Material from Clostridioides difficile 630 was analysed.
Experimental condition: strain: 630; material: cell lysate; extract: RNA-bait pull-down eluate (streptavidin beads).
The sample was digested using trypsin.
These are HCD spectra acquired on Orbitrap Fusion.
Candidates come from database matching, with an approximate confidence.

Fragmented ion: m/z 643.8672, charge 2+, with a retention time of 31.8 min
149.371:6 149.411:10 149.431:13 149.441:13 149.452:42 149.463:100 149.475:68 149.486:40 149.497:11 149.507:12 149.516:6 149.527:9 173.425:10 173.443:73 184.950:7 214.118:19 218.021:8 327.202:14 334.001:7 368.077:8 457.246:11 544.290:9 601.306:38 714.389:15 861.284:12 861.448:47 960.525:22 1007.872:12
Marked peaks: 457.246 [y4], 544.290 [y5], 601.306 [y6], 714.389 [y7], 861.448 [y8], 960.525 [y9], 214.118 [b3], 327.202 [b4]
Candidate: GGVIVFLGSPNAR
How sure: 99%
Also possible: n/a
Modifications: none | Chemical formula: C58H95N17O16 | Calculated mass: 1285.7143 Da | Explained intensity: 27% | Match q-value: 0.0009 | From protein: Cell surface protein putative penicillin-binding protein cwp20 (cwp20, Q18BY9) | Residues: 693-705 | Species: Clostridioides difficile | Measured neutral mass: 1285.720 Da | Order taken from the database: G1-V3, P10-R13